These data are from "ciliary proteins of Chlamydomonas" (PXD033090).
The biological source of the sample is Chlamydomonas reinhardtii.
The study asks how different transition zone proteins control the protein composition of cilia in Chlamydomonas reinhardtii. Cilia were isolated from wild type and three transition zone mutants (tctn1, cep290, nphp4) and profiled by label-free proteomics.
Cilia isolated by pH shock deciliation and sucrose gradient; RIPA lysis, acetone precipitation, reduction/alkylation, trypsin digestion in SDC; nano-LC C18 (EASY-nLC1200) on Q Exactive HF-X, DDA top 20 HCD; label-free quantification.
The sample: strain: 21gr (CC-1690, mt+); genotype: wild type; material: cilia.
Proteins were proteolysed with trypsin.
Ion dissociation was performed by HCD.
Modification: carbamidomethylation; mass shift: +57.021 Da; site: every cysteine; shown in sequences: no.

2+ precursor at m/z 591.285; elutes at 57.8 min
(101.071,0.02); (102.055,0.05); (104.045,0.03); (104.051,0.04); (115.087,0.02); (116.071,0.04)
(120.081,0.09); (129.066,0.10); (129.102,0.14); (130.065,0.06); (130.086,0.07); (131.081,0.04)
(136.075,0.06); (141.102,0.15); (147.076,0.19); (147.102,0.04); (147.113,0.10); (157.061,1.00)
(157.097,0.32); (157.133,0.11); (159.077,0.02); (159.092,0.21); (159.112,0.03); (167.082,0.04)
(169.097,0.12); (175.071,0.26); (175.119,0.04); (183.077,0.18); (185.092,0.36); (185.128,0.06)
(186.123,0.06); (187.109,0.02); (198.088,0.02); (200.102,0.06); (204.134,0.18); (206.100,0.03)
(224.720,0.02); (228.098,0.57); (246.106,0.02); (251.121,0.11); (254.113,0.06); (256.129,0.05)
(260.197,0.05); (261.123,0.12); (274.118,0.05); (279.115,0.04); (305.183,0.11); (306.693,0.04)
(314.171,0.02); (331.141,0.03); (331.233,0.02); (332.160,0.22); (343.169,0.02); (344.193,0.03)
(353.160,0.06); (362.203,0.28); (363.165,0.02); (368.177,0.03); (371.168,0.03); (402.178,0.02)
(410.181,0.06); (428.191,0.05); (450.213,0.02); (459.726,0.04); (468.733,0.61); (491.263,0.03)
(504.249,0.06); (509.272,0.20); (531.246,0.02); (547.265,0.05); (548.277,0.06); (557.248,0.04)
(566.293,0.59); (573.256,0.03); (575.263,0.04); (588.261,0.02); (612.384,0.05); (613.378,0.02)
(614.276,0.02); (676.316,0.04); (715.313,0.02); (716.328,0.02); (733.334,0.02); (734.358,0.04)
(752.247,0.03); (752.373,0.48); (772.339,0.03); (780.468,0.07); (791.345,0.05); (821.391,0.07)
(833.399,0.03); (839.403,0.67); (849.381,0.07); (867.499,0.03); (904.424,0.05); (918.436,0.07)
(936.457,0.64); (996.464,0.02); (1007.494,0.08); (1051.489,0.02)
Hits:
#1 SSAPSWGFGTGK (confident, 99%)
Modified residues: none; Elemental formula: C53H76N14O17; Share of listed intensity explained: 75%; Cleavages seen: 10 of 11; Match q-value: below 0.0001; Source protein: Uncharacterized protein (CHLRE_06g261900v5, A8HXB8); Protein positions: 269-280
Peak labels: [(147.113, "y1 +K"), (204.134, "y2 +G"), (305.183, "y3 +T"), (362.203, "y4 +G"), (509.272, "y5 +F"), (566.293, "y6 +G"), (752.373, "y7 +W"), (839.403, "y8 +S"), (936.457, "y9 +P"), (468.733, "y9^2+"), (1007.494, "y10 +A"), (504.249, "y10^2+"), (175.071, "b2 +SS"), (246.106, "b3 +A"), (129.102, "y1-H2O"), (130.086, "y1-NH3"), (186.123, "y2-H2O"), (187.109, "y2-NH3"), (344.193, "y4-H2O"), (491.263, "y5-H2O"), (548.277, "y6-H2O"), (734.358, "y7-H2O"), (368.177, "y7-NH3^2+"), (821.391, "y8-H2O"), (459.726, "y9-H2O^2+"), (157.061, "b2-H2O"), (228.098, "b3-H2O"), (147.076, "a2"), (131.081, "internal-SA-CO"), (141.102, "internal-AP-CO"), (157.097, "internal-PS-CO"), (159.077, "internal-SA"), (167.082, "internal-PS-H2O"), (169.097, "internal-AP"), (185.092, "internal-PS"), (256.129, "internal-SAP"), (274.118, "internal-SW"), (331.141, "internal-SWG"), (363.165, "internal-GFGT"), (428.191, "internal-PSWG"), (575.263, "internal-PSWGF"), (120.081, "imm(F)"), (159.092, "imm(W)")]